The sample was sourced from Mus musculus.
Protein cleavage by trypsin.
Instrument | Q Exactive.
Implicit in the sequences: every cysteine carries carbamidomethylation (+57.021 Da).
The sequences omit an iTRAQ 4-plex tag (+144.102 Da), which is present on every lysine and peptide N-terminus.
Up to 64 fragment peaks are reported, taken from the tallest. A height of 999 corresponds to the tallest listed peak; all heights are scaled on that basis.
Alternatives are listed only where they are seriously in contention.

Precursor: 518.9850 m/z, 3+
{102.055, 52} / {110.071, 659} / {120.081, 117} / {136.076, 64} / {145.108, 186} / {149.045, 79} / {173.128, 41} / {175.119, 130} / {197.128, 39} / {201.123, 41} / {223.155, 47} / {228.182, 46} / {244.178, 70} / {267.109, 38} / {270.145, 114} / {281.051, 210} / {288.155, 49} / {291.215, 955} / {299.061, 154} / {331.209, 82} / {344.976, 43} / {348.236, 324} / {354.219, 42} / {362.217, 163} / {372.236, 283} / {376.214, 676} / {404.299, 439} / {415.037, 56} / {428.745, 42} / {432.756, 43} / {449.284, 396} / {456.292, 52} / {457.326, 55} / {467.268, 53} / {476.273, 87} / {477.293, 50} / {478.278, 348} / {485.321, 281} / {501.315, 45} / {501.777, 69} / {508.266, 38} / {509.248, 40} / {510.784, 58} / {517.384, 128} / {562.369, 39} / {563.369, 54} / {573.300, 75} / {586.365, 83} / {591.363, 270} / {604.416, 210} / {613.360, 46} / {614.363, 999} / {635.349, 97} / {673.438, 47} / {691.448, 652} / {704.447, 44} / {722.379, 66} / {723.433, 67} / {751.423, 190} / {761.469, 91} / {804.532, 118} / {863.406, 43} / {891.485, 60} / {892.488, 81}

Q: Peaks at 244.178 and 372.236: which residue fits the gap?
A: The interval measures 128.058 and matches glutamine (Q), residue mass 128.059.

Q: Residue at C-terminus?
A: Lysine, written K.

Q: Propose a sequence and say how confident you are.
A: VQIEHISSLIK - confident

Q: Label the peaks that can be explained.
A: b4 = 614.363, y1 = 291.215, b5^2+ = 376.214, Imm-H = 110.071, y5 = 691.448, y2 = 404.299, b2 = 372.236, b3 = 485.321, y4 = 604.416, b5 = 751.423, intact tag = 145.108, y3 = 517.384, y6 = 804.532, int(ISS-H2O) = 270.145, b7^2+ = 476.273, a4 = 586.365, b1 = 244.178, b8-H2O^2+ = 510.784, a3 = 457.326, b7-H2O^2+ = 467.268, Imm-E = 102.055, int(ISS) = 288.155, y5-H2O = 673.438, b6^2+ = 432.756, int(IS) = 201.123, int(IS-CO) = 173.128, int(EH) = 267.109